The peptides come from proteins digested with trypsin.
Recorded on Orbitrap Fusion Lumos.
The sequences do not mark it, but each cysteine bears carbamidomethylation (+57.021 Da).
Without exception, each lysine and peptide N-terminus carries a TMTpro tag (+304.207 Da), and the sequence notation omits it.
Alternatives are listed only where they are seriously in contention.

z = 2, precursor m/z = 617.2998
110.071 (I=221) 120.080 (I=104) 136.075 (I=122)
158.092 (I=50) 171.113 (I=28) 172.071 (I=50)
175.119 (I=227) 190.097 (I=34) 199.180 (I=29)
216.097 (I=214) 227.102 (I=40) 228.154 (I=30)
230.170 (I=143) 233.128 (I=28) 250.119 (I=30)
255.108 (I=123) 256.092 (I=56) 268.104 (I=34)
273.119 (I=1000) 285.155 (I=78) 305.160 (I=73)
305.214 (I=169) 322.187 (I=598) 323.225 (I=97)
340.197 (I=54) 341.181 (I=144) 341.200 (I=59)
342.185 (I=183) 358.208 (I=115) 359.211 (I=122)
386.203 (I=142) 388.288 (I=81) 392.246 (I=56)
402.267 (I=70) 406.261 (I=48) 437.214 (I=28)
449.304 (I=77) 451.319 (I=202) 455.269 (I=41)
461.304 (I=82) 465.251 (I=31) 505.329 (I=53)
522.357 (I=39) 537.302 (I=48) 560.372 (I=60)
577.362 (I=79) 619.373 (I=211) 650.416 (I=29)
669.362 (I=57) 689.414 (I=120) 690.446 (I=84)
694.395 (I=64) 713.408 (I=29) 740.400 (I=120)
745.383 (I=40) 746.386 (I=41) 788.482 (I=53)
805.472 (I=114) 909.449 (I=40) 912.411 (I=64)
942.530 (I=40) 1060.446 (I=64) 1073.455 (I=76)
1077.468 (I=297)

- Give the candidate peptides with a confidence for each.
  TMMEDFR
Confidence in the match: confident

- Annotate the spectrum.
  y1 (175.119), y2 (322.187), y3 (437.214), b1 (406.261), b2 (537.302), b5 (912.411), y1-NH3 (158.092), y2-NH3 (305.160), Imm-F (120.080), whole tag (305.214)